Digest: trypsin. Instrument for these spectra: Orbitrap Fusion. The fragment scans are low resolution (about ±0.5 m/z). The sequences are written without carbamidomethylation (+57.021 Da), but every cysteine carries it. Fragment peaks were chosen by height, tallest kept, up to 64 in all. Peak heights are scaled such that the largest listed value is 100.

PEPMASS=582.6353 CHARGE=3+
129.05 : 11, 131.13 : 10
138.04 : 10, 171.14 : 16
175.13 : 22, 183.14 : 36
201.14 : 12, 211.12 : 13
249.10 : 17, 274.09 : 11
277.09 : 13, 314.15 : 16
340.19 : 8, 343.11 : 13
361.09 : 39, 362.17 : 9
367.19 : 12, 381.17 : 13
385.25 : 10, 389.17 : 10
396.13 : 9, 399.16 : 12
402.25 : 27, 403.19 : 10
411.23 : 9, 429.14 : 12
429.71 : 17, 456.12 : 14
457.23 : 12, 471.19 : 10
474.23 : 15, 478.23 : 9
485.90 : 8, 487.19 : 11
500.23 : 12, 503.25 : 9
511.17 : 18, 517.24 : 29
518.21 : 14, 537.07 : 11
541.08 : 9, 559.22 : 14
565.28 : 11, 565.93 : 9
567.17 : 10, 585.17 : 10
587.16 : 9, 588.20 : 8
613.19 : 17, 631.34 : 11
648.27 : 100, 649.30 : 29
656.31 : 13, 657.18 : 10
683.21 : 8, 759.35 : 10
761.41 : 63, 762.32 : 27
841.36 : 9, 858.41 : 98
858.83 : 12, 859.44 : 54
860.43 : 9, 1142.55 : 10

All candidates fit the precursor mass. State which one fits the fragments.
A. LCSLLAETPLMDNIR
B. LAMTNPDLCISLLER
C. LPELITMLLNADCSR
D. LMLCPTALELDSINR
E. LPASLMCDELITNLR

A

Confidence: confident
Matched peaks:
648.27,y5
858.41,y7
761.41,y6
361.09,b3
649.30,y5 isotope
517.24,y4
402.25,y3
762.32,y6 isotope
175.13,y1
429.71,y7^2
474.23,b4
343.11,b3-H2O
381.17,y6^2
500.23,y4-NH3
274.09,b2
403.19,y3 isotope
1142.55,y10-NH3
385.25,y3-NH3 or b7-H2O^2
362.17,b3 isotope
841.36,y7-NH3